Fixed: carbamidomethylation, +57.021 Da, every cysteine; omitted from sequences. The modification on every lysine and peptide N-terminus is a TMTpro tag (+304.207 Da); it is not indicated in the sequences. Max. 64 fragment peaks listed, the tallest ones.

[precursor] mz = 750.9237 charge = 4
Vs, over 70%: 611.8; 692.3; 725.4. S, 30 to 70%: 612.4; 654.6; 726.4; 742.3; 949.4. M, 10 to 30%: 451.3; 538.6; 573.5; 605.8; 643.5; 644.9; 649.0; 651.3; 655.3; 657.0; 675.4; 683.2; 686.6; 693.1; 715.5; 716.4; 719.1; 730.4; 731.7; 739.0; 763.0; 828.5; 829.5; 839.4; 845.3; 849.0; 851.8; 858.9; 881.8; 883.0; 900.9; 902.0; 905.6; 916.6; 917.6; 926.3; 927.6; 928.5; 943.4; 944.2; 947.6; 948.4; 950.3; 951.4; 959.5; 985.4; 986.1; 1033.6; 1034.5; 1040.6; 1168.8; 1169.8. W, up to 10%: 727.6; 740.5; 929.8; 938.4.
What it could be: {"QLEETQHDKDQLVLNIEALR": "98%"}
Modifications: only the fixed ones | Formula: C118[13C]14H220N32[15N]4O42 | Monoisotopic mass: 2999.6537 Da | Mass error: +4.0 ppm | Matched intensity: 38% | Bonds covered: 9 of 19 | Order not fixed by the main ion series: Q1-E3, E4-T5, H7-D8, K9-D10, N15-R20
Peak identities: 692.3 (b12+++), 611.8 (b10+++), 725.4 (b13+++), 654.6 (b11+++), 828.5 (y7), 858.9 (y12++), 829.5 (y7 isotope), 643.5 (b8++), 905.6 (b5), 1040.6 (y9), 927.6 (y8), 715.5 (y6), 1033.6 (b6), 1168.8 (y10), 675.4 (b3)

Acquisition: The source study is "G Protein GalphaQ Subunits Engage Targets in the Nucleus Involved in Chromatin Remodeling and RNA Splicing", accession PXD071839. The sample under study is from Homo sapiens. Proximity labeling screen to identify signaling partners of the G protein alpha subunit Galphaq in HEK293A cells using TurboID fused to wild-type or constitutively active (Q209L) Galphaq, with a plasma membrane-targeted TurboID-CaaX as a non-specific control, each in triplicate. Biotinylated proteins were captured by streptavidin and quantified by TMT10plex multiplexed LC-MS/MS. Conditions of this sample: strain: HEK293A; material: cells; extract: streptavidin pulldown of biotinylated proteins; multiplexed conditions: Galphaq(Q209L)-TurboID, Galphaq(wild type)-TurboID, TurboID-CaaX control. The proteins had been digested by trypsin. Spectra from Orbitrap Fusion, fragmentation method CID. Low-resolution MS/MS; allow 0.5 m/z on fragment masses.